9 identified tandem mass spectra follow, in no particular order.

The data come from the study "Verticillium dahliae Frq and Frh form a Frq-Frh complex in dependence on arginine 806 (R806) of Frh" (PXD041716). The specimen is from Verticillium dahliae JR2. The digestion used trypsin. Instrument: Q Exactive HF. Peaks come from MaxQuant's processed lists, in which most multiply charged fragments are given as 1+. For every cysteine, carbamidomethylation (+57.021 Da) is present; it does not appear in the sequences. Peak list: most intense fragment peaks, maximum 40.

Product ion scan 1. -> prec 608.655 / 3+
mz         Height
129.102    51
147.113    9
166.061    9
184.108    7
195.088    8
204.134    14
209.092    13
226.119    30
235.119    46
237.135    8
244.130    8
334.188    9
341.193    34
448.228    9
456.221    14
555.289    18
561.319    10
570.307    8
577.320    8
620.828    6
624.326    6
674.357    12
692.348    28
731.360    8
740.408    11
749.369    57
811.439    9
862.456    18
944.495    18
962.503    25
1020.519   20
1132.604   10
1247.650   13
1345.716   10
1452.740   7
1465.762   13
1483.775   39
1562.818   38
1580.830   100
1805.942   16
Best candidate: DKPHVNIGTIGHVDHGK
Est. probability: 99%
Monoisotopic mass: 1822.9438 Da
Peak assignments: y15 = 1580.830; y7 = 749.369; y1-H2O = 129.102; int PH = 235.119; b14 = 1483.775; y15-H2O = 1562.818; y3 = 341.193; b2-H2O = 226.119; y6 = 692.348; b9 = 962.503; y10 = 1020.519; y8 = 862.456; b9-H2O = 944.495; y5 = 555.289; y2 = 204.134; y4 = 456.221; b14-H2O = 1465.762; y12 = 1247.650; b11 = 1132.604; int PHVNI = 561.319; int PHVN = 448.228; y1 = 147.113; int PHV = 334.188; b2 = 244.130; int GH = 195.088; y7-H2O = 731.360; int HV = 237.135; y12(2+) = 624.326

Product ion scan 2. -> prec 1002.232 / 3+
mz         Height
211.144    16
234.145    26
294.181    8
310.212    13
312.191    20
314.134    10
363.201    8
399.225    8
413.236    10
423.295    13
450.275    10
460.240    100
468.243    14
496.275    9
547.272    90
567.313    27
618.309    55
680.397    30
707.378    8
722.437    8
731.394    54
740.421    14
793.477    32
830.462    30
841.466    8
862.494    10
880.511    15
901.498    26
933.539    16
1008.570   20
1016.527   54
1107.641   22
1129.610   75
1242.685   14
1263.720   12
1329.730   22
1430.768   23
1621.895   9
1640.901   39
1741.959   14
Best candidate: ADAPLVLLSAGVGVTPLTSILDAVLASPESK
Est. probability: 99%
Monoisotopic mass: 3003.6744 Da
Peak assignments: y4 = 460.240; y5 = 547.272; y11 = 1129.610; y6 = 618.309; y10 = 1016.527; y7 = 731.394; y16 = 1640.901; b8 = 793.477; y8 = 830.462; b7 = 680.397; b6 = 567.313; y2 = 234.145; y9 = 901.498; y14 = 1430.768; b12 = 1107.641; y13 = 1329.730; int TPL = 312.191; b11 = 1008.570; b10-H2O = 933.539; int PL = 211.144; b9 = 880.511; y17 = 1741.959; b5 = 468.243; y12 = 1242.685; int PLV = 310.212; int PLVL = 423.295; b14 = 1263.720; int TPLT = 413.236; int SPE = 314.134; int TPL-H2O = 294.181; y14-NH3(2+) = 707.378; int PLTS = 399.225

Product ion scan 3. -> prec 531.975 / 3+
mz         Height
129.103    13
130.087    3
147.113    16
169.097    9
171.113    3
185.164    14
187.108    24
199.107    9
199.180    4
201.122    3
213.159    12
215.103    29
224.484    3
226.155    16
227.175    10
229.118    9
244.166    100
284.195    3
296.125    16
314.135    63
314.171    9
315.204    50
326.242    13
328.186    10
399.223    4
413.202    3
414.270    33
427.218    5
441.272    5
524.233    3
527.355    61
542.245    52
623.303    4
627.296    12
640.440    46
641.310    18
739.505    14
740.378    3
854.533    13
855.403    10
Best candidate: VDVPTDIDVILVAPK
Est. probability: 99%
Monoisotopic mass: 1592.9025 Da
Peak assignments: y2 = 244.166; int PTD = 314.135; y5 = 527.355; int PTDID = 542.245; y3 = 315.204; y6 = 640.440; y4 = 414.270; b2 = 215.103; a2 = 187.108; int PTDIDV = 641.310; int PTD-H2O = 296.125; y1 = 147.113; y2-H2O = 226.155; y7 = 739.505; int VI-CO = 185.164; y8 = 854.533; int VIL = 326.242; y1-H2O = 129.103; b6 = 627.296; int VI = 213.159; b8 = 855.403; int IL = 227.175; int IDV = 328.186; int AP = 169.097; b3 = 314.171; int PT = 199.107; int DI = 229.118; int IDVI = 441.272; int PTDI = 427.218; int IL-CO = 199.180; int DI-CO = 201.122; b7 = 740.378; int VA = 171.113; int LVA = 284.195; int DVPT = 413.202; y1-NH3 = 130.087

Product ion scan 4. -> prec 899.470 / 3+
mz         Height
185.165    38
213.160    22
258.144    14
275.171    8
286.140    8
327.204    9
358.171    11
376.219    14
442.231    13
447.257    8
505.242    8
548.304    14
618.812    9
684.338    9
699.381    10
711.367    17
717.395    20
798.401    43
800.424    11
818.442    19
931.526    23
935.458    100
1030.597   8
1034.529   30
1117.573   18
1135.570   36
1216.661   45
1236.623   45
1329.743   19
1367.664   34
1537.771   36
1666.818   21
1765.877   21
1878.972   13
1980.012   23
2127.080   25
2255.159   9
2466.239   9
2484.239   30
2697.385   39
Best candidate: VINDKFTIVEGLMTTVHSYTATQK
Est. probability: 99%
Monoisotopic mass: 2695.3891 Da
Peak assignments: y8 = 935.458; b11 = 1216.661; y11 = 1236.623; y7 = 798.401; a2 = 185.165; y10 = 1135.570; y14 = 1537.771; y12 = 1367.664; y9 = 1034.529; y22 = 2484.239; y19 = 2127.080; y18 = 1980.012; b8 = 931.526; b2 = 213.160; y16 = 1765.877; y15 = 1666.818; b6 = 717.395; b7 = 818.442; b12 = 1329.743; y10-H2O = 1117.573; y6 = 711.367; y3 = 376.219; y2-NH3 = 258.144; y5 = 548.304; b4 = 442.231; y17 = 1878.972; b7-H2O = 800.424; int NDK = 358.171; b6-H2O = 699.381; y20 = 2255.159; y11(2+) = 618.812; b3 = 327.204; y12(2+) = 684.338; y22-H2O = 2466.239; b9 = 1030.597; y4 = 447.257; y2 = 275.171; int NDKF = 505.242; int VEG = 286.140

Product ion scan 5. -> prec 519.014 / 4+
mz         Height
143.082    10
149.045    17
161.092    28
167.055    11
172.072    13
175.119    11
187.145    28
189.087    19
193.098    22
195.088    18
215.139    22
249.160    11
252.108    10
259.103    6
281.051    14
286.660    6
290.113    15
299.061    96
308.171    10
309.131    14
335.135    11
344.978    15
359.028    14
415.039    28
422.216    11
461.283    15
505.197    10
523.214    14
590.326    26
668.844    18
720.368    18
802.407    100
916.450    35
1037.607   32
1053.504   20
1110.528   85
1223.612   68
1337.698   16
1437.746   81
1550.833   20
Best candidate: TSGNYITIIGHNPDEGKTR
Est. probability: 99%
Monoisotopic mass: 2072.0287 Da
Peak assignments: y7 = 802.407; y10 = 1110.528; y13 = 1437.746; y11 = 1223.612; y8 = 916.450; int IT-CO = 187.145; a2 = 161.092; y5 = 590.326; int IT = 215.139; y9 = 1053.504; y14 = 1550.833; b2 = 189.087; int GH = 195.088; y12(2+) = 668.844; y4 = 461.283; b5 = 523.214; int GHN = 309.131; int GN = 172.072; int IGHN = 422.216; y1 = 175.119; int GNY = 335.135; int IGH = 308.171; b5-H2O = 505.197; int HN = 252.108; int SGN = 259.103; y5-H2O(2+) = 286.660

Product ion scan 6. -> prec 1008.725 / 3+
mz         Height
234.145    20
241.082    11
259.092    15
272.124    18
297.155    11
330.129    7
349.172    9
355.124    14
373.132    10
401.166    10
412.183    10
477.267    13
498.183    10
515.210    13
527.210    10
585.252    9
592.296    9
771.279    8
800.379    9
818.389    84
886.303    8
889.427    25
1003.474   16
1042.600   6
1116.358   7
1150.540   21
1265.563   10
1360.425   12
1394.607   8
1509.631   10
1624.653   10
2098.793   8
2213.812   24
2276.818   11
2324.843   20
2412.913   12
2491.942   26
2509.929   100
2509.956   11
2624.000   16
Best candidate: AAEENPAQDDEDDDDEDFNAPEDKDSK
Est. probability: 99%
Monoisotopic mass: 3023.1548 Da
Peak assignments: y7 = 818.389; y22-H2O = 2491.942; y8 = 889.427; y19 = 2213.812; y10 = 1150.540; y2 = 234.145; y20-NH3 = 2324.843; b3 = 272.124; y23 = 2624.000; y9 = 1003.474; int EE = 259.092; y4 = 477.267; b5 = 515.210; y21 = 2412.913; int PAQ = 297.155; int EE-H2O = 241.082; y22 = 2509.956; b4 = 401.166; y11 = 1265.563; int PAQDD = 527.210; y13 = 1509.631; y14 = 1624.653; b5-NH3 = 498.183; int ENPA = 412.183; y3 = 349.172; int PEDKD = 585.252; y7-H2O = 800.379; y5 = 592.296; y12 = 1394.607; y18 = 2098.793; int AEE = 330.129

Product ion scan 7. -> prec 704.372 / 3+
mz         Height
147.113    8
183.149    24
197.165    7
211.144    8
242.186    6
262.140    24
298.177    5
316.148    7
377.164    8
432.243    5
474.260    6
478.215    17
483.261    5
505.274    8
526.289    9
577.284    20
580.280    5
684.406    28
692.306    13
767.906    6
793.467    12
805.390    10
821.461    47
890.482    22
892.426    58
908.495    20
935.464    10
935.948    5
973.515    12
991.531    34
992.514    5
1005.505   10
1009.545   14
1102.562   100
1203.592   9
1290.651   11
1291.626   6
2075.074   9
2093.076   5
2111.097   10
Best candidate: KLSQGVAHSTPISLDVTDDK
Est. probability: 99%
Monoisotopic mass: 2110.0906 Da
Peak assignments: y10 = 1102.562; y8 = 892.426; b8 = 821.461; b10-H2O = 991.531; b7 = 684.406; int PI-CO = 183.149; y2 = 262.140; b9-H2O = 890.482; y5 = 577.284; b9 = 908.495; y4 = 478.215; b10 = 1009.545; y6 = 692.306; a8 = 793.467; y12 = 1290.651; prec = 2111.097; y7 = 805.390; y9 = 1005.505; y18(2+) = 935.464; int PISLD = 526.289; y11 = 1203.592; y3 = 377.164; b10(2+) = 505.274; y1 = 147.113; int PI = 211.144; int SLD = 316.148; b15(2+) = 767.906; b2 = 242.186; b6-H2O(2+) = 298.177; b10-NH3 = 992.514

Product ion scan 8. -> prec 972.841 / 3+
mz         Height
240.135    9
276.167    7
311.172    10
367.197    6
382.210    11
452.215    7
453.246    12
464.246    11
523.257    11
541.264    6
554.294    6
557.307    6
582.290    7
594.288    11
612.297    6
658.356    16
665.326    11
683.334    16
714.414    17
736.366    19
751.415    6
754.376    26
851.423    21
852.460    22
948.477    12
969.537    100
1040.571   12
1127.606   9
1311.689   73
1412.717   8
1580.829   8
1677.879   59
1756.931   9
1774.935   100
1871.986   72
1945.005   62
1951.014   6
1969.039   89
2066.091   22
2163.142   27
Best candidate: EATPAAAAAPPPPPPPATPSSAPSAPLVETR
Est. probability: 99%
Monoisotopic mass: 2915.5029 Da
Peak assignments: y18 = 1774.935; y9 = 969.537; y20 = 1969.039; y13 = 1311.689; y19 = 1871.986; y17 = 1677.879; y22 = 2163.142; b9 = 754.376; y21 = 2066.091; b10 = 851.423; b9-H2O = 736.366; y6 = 714.414; b8 = 683.334; int PAAAAA = 453.246; b11 = 948.477; y10 = 1040.571; int PPPAT = 464.246; int PAAAA = 382.210; b7-H2O = 594.288; b8-H2O = 665.326; int PAAA = 311.172; y18-H2O = 1756.931; y11 = 1127.606; int PAA = 240.135; y16 = 1580.829; b5-H2O = 452.215; y2 = 276.167; int PPPPPA = 557.307; b6 = 541.264; y20-H2O = 1951.014; int PPAT = 367.197; b7 = 612.297

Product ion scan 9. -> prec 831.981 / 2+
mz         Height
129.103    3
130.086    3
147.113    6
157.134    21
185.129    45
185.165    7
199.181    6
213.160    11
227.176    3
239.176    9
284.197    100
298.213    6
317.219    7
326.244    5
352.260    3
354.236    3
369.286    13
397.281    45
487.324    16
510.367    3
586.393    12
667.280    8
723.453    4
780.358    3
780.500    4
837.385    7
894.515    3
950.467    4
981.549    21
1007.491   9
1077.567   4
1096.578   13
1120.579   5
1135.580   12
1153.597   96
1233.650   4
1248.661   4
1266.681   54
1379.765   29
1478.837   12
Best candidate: AIVLIGDSNGHVGLGIK
Est. probability: 99%
Monoisotopic mass: 1661.9465 Da
Peak assignments: b3 = 284.197; y12 = 1153.597; y13 = 1266.681; b4 = 397.281; b2 = 185.129; y14 = 1379.765; a2 = 157.134; y10 = 981.549; y5 = 487.324; a4 = 369.286; y11 = 1096.578; y6 = 586.393; y12-H2O = 1135.580; y15 = 1478.837; int IV = 213.160; y3 = 317.219; int IV-CO = 185.165; int LI-CO = 199.181; y1 = 147.113; int IVL = 326.244; b11 = 1077.567; y7 = 723.453; b13 = 1233.650; y13-H2O = 1248.661; y1-H2O = 129.103; int LI = 227.176; b5 = 510.367; y1-NH3 = 130.086; y9 = 894.515